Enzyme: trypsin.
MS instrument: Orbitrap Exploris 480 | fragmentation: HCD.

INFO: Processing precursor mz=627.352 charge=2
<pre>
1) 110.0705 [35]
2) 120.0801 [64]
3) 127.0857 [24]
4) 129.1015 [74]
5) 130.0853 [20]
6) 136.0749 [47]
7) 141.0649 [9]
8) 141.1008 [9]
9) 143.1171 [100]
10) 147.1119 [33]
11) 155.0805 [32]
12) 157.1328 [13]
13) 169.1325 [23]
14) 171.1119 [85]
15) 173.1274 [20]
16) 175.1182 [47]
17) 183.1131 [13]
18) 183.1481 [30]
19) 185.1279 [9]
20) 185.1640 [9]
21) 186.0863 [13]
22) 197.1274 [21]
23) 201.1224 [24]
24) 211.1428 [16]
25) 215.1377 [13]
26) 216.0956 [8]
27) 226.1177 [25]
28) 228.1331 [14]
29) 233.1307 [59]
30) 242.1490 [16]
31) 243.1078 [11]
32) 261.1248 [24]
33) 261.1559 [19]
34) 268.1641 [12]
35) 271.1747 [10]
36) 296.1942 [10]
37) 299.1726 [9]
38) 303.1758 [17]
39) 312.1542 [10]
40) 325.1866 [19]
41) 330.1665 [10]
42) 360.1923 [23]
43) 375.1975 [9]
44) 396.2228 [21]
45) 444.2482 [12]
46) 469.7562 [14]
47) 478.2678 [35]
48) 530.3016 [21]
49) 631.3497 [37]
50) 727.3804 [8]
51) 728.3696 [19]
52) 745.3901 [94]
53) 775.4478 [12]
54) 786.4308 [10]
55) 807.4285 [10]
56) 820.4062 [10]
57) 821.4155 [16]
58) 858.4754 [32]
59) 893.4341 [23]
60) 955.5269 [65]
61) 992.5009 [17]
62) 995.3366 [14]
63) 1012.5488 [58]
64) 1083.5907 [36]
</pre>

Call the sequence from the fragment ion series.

A neutral mass of 1252.689 Da follows from the precursor at m/z 627.352 with charge 2+.

Start at 19.018 (water plus a proton) and follow the y series from the C-terminus:
y1 175.1182: +156.1004 = R
y2 303.1758: +128.0576 = Q
y4 530.3016: +227.1258 = a mass that would fit A + R, or L/I + N, or Q + V
y5 631.3497: +101.0481 = T
y6 745.3901: +114.0404 = N
y7 858.4754: +113.0853 = L/I
y8 955.5269: +97.0515 = P
y9 1012.5488: +57.0219 = G
y10 1083.5907: +71.0419 = A
The gap from the last y ion to the whole peptide (MH+) is 170.11, which corresponds to a mass that would fit A + V, or G + L/I

b-ion series, N-terminus onward, starting at 1.007 (a proton):
b2 171.1119: +170.1046 = a mass that would fit A + V, or G + L/I
b3 242.1490: +71.0371 = A
b4 299.1726: +57.0236 = G
b5 396.2228: +97.0502 = P

Together the steps give [170.1046]AGPLNT[227.1258]QR, with each open stretch written as its mass. Mass does not tell L from I, so L stands for either.

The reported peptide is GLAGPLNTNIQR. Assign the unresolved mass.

GL weighs 170.106, for the gap of 170.1046.
NI weighs 227.127, for the gap of 227.1258.
The peptide's calculated mass is 1252.689 Da.

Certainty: almost certain
Peak assignments:
- internal GP-CO, 127.0857
- a2, 143.1171
- internal GP, 155.0805
- internal LA-CO, 157.1328
- b2, 171.1119
- y1, 175.1182
- internal PL-CO, 183.1481
- internal LA, 185.1279
- internal PL, 211.1428
- internal NT, 216.0956
- internal AGP, 226.1177
- internal LN, 228.1331
- b3, 242.1490
- internal GPL, 268.1641
- a4, 271.1747
- b4, 299.1726
- y2, 303.1758
- internal PLN, 325.1866
- b5, 396.2228
- y8-NH3++, 469.7562
- y8++, 478.2678
- y4, 530.3016
- y5, 631.3497
- y6-H2O, 727.3804
- y6-NH3, 728.3696
- y6, 745.3901
- b9-NH3, 821.4155
- y7, 858.4754
- y8, 955.5269
- y9, 1012.5488
- y10, 1083.5907